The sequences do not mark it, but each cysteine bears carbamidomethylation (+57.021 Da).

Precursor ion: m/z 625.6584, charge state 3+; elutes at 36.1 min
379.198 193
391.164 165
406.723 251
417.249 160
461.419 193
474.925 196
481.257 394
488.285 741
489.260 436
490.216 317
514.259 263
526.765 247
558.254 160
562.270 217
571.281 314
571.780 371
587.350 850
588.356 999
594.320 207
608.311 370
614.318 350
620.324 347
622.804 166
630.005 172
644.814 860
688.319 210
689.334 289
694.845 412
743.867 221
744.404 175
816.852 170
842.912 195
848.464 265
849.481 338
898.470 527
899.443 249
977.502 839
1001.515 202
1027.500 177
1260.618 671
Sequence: GTTDKGGAPIENFVALER (0.90)
Modified residues: none
Chemical formula: C81H131N23O28
Calculated monoisotopic mass: 1873.9534 Da
Bond coverage: 7 of 17
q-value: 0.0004
Order not fixed by the main ion series: G1-A8, P9-I10, L16-R18
Fragment matches: y3+ 417.249, y4+ 488.285, y5+ 587.350, y7+ 848.464, y8+ 977.502, y8++ 489.260, y10++ 594.320, b8+ 688.319, b10+ 898.470, b11+ 1027.500, b11++ 514.259, b12++ 571.281, b13++ 644.814, b12-H2O++ 562.270, int ENF 391.164, b12++ 13C 571.780

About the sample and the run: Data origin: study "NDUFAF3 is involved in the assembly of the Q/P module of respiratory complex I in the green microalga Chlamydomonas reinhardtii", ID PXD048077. The sample was prepared from Chlamydomonas reinhardtii. Conditions of this sample: material: purified mitochondria; extract: immunoprecipitation eluate. The protease here was trypsin. The experiment used Q Exactive as its mass spectrometer.